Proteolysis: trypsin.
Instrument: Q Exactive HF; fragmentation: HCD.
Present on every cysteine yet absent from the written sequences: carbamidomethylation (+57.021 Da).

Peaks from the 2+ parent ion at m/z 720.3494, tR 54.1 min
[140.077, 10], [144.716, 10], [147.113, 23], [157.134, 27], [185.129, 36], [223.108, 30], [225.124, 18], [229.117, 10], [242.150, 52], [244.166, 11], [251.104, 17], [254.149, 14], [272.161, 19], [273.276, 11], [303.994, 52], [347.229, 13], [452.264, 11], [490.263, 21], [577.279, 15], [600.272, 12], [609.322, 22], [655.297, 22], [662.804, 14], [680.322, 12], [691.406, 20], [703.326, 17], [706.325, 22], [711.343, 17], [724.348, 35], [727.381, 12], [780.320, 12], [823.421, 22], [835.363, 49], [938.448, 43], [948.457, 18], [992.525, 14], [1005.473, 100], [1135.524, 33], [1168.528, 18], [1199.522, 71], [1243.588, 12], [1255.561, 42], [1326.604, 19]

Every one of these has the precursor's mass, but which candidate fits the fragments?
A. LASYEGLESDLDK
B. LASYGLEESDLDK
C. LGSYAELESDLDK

It is B, LASYGLEESDLDK.

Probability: 99%
Ions assigned: y1 147.113, a2 157.134, b2 185.129, int(SY-28) 223.108, int(DL) 229.117, a3 244.166, int(SY) 251.104, b3-18 254.149, b3 272.161, y5 577.279, y12-17(2+) 655.297, y6 706.325, prec-18(2+) 711.343, y7 835.363, y8 948.457, y9 1005.473, y10 1168.528, y11 1255.561, y12 1326.604
Looks chimeric with: LQNM[Oxidation]DVDFDSIK [z=2] - b2 242.150, y3 347.229, y5 609.322, y6 724.348, y7 823.421, y8 938.448, y10 1199.522